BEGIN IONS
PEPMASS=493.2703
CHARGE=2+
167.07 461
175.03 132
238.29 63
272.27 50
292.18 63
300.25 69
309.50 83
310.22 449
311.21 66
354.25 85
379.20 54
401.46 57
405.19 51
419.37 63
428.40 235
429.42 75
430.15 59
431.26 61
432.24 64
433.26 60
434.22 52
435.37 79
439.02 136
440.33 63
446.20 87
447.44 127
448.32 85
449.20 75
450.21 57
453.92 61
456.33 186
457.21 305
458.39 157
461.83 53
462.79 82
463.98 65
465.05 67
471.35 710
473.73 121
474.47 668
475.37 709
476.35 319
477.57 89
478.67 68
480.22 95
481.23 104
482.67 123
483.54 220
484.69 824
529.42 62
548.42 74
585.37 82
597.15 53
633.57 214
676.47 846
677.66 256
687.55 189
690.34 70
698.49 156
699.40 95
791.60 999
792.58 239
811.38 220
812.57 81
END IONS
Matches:
1. H[Carbamidomethyl]DGAFLIR - 70%
2. [Carbamidomethyl]-HDGAFLIR - 20%
Taxon: Mus musculus
Observed mass: 984.526 Da
Fragment ions (top candidate): {"a1": 167.07, "y1": 175.03, "b2-18": 292.18, "b2": 310.22, "y3": 401.46, "precursor-18(2+)": 484.69, "y4": 548.42, "b5": 585.37, "y6": 676.47, "y6+i": 677.66, "b6": 698.49, "y7": 791.60, "y7+i": 792.58, "b7": 811.38, "b7+i": 812.57}

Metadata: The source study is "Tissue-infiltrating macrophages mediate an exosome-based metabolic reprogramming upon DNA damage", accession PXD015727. Origin (species): Mus musculus. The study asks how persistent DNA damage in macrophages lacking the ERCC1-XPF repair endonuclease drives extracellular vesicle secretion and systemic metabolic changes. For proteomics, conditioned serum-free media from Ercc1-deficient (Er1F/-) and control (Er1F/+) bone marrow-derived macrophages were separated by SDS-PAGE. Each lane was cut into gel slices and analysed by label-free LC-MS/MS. Experimental condition: run type: fraction series; material: bone marrow-derived macrophage conditioned medium; medium: serum-free medium; time: 24 hours culture; extract: SDS-PAGE gel slices, in-gel trypsin digest. enzyme=trypsin. The instrument in this experiment was LTQ Orbitrap. Low-resolution MS/MS; allow 0.5 m/z on fragment masses.